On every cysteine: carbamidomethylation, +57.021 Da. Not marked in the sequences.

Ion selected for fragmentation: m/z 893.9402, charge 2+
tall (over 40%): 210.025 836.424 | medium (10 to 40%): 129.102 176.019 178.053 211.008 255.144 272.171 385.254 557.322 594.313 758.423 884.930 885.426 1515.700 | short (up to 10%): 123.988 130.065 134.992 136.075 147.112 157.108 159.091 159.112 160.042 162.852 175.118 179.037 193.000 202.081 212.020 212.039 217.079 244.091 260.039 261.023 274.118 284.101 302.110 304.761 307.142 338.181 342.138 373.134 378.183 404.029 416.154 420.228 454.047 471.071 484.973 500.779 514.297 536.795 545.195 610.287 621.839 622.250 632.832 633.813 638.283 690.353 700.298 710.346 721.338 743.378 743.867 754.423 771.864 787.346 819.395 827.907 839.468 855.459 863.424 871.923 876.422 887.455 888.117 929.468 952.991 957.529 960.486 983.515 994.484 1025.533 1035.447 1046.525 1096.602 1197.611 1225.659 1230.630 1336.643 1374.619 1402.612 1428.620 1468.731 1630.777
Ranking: {"DWNEELQTTRELPR": "high, 99%"}
Intensity explained: 49% | Bond coverage: 10 of 13 | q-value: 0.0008 | Neutral mass: 1785.866 Da
Fragment annotation: 157.108 y1-H2O, 159.091 imm. W, 175.118 y1, 244.091 NE internal, 255.144 y2-NH3, 272.171 y2, 274.118 a2, 284.101 b2-H2O, 302.110 b2, 373.134 NEE internal, 385.254 y3, 416.154 b3, 500.779 y8^2+, 514.297 y4, 545.195 b4, 557.322 y9^2+, 621.839 y10^2+, 743.378 y12^2+, 754.423 y6-NH3, 827.907 y13-NH3^2+, 836.424 y13^2+, 855.459 y7-NH3, 884.930 parent-H2O^2+, 885.426 parent-NH3^2+, 983.515 y8-NH3, 1096.602 y9-NH3, 1225.659 y10-NH3, 1374.619 a11, 1402.612 b11, 1468.731 y12-NH3, 1515.700 b12

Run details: The study's record names Homo sapiens and Mus musculus. The proteins had been digested by trypsin. Analysis was carried out on Q Exactive.